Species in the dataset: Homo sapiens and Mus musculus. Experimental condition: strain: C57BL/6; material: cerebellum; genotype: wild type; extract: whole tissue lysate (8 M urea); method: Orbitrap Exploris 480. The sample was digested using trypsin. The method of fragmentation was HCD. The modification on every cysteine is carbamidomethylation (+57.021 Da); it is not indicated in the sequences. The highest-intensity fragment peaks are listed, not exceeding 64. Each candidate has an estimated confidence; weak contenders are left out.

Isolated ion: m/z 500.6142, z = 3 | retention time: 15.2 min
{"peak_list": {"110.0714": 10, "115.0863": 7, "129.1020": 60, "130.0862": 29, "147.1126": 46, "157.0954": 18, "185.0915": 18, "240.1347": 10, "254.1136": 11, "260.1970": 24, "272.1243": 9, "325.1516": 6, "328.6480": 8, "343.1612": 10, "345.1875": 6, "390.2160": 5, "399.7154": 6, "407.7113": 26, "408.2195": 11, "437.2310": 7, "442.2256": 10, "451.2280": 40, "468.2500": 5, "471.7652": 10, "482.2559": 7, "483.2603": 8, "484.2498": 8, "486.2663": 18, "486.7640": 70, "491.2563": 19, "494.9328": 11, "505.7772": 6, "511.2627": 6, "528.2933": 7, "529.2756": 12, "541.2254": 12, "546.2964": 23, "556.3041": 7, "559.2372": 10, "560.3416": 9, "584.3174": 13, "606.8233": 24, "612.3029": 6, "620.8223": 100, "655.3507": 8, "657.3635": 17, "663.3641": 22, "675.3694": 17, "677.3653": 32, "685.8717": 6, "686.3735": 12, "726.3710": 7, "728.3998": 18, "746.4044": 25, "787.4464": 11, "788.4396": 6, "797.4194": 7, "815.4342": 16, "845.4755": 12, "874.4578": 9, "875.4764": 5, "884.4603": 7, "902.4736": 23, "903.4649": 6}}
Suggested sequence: LRGQEAAQRTELK [0.99]
Molecular formula: C62H110N22O21; Monoisotopic mass: 1498.8216 Da; Precursor error: -0.5 ppm; Cleavages seen: 6 of 12; Protein's organism: Mus musculus; Measured neutral mass: 1498.821 Da; Order taken from the database: L1-E5, A7-R9
Peak assignments:
| m/z | ion |
|---|---|
| 147.1126 | y1 |
| 260.1970 | y2 |
| 845.4755 | y7 |
| 584.3174 | b5 |
| 655.3507 | b6 |
| 505.7772 | b9++ |
| 556.3041 | b10++ |
| 620.8223 | b11++ |
| 677.3653 | b12++ |
| 129.1020 | y1-H2O |
| 130.0862 | y1-NH3 |
| 606.8233 | y11-H2O++ |
| 612.3029 | b11-NH3++ |
| 494.9328 | precursor-NH3+++ |
| 254.1136 | int. EAA-H2O |
| 272.1243 | int. EAA |
Likely interfering peptide: EKDDAPVADGVEKK (3+, m/z 500.92): b5 559.2372, y5 560.3416, y6 675.3694, y7 746.4044